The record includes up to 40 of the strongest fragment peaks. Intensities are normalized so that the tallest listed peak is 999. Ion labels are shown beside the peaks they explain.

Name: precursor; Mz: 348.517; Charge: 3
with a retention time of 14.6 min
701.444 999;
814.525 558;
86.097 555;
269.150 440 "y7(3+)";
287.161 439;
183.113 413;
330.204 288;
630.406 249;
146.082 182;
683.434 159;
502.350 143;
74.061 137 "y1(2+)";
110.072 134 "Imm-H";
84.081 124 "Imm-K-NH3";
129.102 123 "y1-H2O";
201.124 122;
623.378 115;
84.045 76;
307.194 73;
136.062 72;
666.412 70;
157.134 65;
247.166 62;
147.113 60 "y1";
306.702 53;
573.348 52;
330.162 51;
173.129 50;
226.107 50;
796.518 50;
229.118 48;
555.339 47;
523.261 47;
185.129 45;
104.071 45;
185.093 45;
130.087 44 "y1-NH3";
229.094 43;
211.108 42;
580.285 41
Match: HTGPSNRFK, probability 0.40
Observed mass: 1042.529 Da

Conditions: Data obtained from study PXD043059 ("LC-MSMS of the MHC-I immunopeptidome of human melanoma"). Species sampled: Homo sapiens. Recorded for this sample: extract: MHC class I immunoprecipitated peptides. No enzymatic digestion preceded the measurement of these peptides. Measurements were performed with orbitrap as the instrument.